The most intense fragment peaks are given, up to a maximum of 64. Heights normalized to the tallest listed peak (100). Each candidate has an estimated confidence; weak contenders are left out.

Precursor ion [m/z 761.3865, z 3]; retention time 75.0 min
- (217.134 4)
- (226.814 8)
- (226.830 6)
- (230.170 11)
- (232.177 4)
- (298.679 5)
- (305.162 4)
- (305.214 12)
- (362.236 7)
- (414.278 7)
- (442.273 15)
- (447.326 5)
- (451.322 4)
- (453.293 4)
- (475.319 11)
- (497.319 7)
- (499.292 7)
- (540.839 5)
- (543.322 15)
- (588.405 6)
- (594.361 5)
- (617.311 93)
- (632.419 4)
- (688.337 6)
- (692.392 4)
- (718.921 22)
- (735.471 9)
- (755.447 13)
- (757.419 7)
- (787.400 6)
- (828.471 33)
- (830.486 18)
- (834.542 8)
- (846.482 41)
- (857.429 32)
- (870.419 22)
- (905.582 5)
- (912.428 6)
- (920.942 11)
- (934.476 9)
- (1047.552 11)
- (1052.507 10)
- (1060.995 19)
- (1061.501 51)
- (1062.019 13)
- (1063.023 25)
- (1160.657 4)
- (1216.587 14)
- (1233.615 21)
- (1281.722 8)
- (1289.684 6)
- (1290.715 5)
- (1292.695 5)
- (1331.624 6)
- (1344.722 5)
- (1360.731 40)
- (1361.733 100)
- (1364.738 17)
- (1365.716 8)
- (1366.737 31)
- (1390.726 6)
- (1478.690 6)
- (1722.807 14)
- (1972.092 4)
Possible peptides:
1. (+304.21)-HTPFFN(+0.98)GYRPQFYFR - 0.85
Modifications: a TMTpro tag on the N-terminus and deamidation on N6 | Molecular formula: C105[13C]7H149N25[15N]2O25 | Theoretical neutral mass: 2281.1393 Da | Precursor mass error: -0.7 ppm | Backbone bonds with an ion: 4 of 14 | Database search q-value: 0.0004
Peaks accounted for:
  857.429 y6
  1233.615 y9
  617.311 y9²⁺
  870.419 y13²⁺
  920.942 y14²⁺
  442.273 b1
  543.322 b2
  305.162 y2-NH3
  1216.587 y9-NH3
  1331.624 y10-NH3
  1478.690 y11-NH3
  1722.807 y13-NH3
  912.428 y14-NH3²⁺
  414.278 a1
  305.214 cleaved tag

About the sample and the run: The protease used was trypsin. The experiment used Orbitrap Fusion Lumos as its mass spectrometer.